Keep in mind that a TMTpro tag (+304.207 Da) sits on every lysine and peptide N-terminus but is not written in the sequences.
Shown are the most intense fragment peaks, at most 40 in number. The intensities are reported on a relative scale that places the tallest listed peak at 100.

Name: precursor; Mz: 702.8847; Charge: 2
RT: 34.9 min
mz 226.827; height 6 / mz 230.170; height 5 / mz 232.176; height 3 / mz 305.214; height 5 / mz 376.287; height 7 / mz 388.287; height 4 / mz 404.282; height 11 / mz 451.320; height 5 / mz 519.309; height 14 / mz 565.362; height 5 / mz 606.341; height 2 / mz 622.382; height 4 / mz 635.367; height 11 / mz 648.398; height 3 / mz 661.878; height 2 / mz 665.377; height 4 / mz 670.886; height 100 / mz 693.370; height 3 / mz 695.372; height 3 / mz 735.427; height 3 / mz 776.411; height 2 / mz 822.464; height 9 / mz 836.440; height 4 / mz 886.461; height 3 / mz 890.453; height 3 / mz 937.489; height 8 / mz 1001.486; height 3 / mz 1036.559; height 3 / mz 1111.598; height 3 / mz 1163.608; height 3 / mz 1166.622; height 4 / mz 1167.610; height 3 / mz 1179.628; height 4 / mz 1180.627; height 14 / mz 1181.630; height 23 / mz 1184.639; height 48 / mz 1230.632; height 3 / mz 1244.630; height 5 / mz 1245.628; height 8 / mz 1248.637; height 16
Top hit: VDSSM[Oxidation]NK
ID confidence: 0.99
Mods: oxidation on M5 | Molecular formula: C46[13C]14H103N11[15N]4O20S | Theoretical neutral mass: 1403.7576 Da | Mass error: -1.9 ppm | Order not fixed by the main ion series: none
Fragment assignments:
* 451.32 = y1
* 565.36 = y2
* 886.46 = y5
* 1001.49 = y6
* 404.28 = b1
* 519.31 = b2
* 606.34 = b3
* 693.37 = b4
* 648.40 = y3-CH4SO
* 695.37 = y3-NH3
* 735.43 = y4-CH4SO
* 822.46 = y5-CH4SO
* 937.49 = y6-CH4SO
* 776.41 = b5-CH4SO
* 890.45 = b6-CH4SO
* 376.29 = a1
* 665.38 = a4
* 670.89 = parent-CH4SO++
* 305.21 = cleaved tag

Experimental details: The peptides result from digestion with trypsin. Note that the instrument was Orbitrap Fusion Lumos.